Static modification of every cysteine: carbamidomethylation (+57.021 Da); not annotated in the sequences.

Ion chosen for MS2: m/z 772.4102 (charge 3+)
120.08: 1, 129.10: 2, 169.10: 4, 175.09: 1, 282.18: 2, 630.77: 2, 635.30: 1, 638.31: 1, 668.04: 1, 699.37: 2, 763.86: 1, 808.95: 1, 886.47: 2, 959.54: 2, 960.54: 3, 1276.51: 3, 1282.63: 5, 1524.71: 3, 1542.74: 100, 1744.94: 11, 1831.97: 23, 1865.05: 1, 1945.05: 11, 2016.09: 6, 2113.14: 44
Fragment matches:
* 2113.14 = y(20)
* 1831.97 = y(17)
* 1945.05 = y(18)
* 1744.94 = y(16)
* 2016.09 = y(19)
* 169.10 = internal AP
* 282.18 = internal PAL
* 175.09 = a(2)
* 808.95 = y(14)++
Best match: MAPALSGANLTSPR[Methyl]VPLSAYER
ID confidence: 0.20
Other possibilities: MAPALSGANLTSPRVPLSAYE[Methyl]R (prob. 0.15)

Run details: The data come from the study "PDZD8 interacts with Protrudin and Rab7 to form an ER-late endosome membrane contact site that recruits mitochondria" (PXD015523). The sample was taken from Homo sapiens. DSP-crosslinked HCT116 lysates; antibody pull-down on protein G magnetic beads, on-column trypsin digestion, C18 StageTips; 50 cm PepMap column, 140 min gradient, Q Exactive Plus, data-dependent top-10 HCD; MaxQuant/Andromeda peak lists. Sample conditions: strain: HCT116; material: cells; treatment: DSP crosslinking; extract: immunoprecipitation, on-bead tryptic digest. enzyme=trypsin. These spectra were measured on Q Exactive Plus. Charge deconvolution was applied to those fragments whose charge was readable.